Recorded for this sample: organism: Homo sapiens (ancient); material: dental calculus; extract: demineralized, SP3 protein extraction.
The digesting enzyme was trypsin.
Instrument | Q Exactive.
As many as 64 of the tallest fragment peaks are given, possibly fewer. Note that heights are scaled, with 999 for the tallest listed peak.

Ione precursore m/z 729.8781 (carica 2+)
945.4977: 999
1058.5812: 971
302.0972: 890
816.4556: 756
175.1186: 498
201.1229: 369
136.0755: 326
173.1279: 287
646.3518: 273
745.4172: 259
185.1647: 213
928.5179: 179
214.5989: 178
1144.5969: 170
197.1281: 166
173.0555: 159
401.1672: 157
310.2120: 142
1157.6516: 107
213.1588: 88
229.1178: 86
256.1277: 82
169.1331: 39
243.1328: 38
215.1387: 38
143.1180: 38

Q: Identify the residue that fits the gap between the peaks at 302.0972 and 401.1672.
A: The gap amounts to 99.0700; the matching residue is valine (V) at residue mass 99.0684.

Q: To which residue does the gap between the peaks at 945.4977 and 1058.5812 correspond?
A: Gap of 113.0835 observed, consistent with residue mass 113.0841 for leucine or isoleucine (L/I).

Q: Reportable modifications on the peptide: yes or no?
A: No reportable modification.

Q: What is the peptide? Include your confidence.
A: DGEVLEAVQELTR
Confidence: near certain, 99%

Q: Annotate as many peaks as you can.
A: 173.0555 b2+, 175.1186 y1+, 185.1647 internal VL-CO, 197.1281 internal LT-H2O, 201.1229 internal EV-CO, 213.1588 internal VL, 215.1387 internal LT, 229.1178 internal EV, 243.1328 internal LE, 302.0972 b3+, 401.1672 b4+, 646.3518 y5+, 745.4172 y6+, 816.4556 y7+, 945.4977 y8+, 1058.5812 y9+, 1157.6516 y10+

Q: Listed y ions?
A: y1, y5, y6, y7, y8, y9 and y10.

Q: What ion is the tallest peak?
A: The signal at m/z 945.4977 is annotated y8+: the last 8 residues (EAVQELTR), charge 1+.